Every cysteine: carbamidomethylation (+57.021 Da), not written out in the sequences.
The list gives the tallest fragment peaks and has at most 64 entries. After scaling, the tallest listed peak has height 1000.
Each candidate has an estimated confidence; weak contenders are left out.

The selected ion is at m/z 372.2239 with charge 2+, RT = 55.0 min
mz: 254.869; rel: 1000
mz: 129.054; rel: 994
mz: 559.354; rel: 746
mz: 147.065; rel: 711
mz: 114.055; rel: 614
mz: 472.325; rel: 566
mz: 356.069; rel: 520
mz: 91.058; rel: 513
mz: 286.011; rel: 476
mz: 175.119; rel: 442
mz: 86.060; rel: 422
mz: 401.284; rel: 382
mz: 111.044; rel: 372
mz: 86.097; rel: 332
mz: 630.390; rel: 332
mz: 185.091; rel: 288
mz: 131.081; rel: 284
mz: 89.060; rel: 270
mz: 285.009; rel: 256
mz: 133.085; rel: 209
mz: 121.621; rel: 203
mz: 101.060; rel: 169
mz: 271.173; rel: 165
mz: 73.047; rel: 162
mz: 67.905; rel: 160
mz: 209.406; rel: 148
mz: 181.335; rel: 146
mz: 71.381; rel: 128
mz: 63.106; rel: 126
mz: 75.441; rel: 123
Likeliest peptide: [Acetyl]-AASALLR
Match probability: 99%
Alternative assignments: none
Molecular formula: C32H58N10O10
Calculated monoisotopic mass: 742.4337 Da
Matched intensity: 38%
Bonds covered: 5 of 6
Source protein: Acetyl-CoA hydrolase (ASPBRDRAFT_125523, A0A1L9UJ45)
Residues: 2-8
Precursor neutral mass: 742.433 Da
Annotated peaks:
175.119 y1 +R
401.284 y3 +LL
472.325 y4 +A
559.354 y5 +S
630.390 y6 +A
114.055 b1 +[Acetyl]-A
185.091 b2 +A
271.173 y2-NH3
86.060 a1
86.097 imm(L/I)

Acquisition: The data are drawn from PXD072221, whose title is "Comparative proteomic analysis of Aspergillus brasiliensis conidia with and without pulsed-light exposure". The sample was prepared from Aspergillus brasiliensis CBS 101740. Recorded for this sample: strain: CBS 101740; material: conidia; treatment: untreated control; dose: 0 J/cm2. Proteolytic enzyme: trypsin. What were the spectra measured on? Q Exactive HF.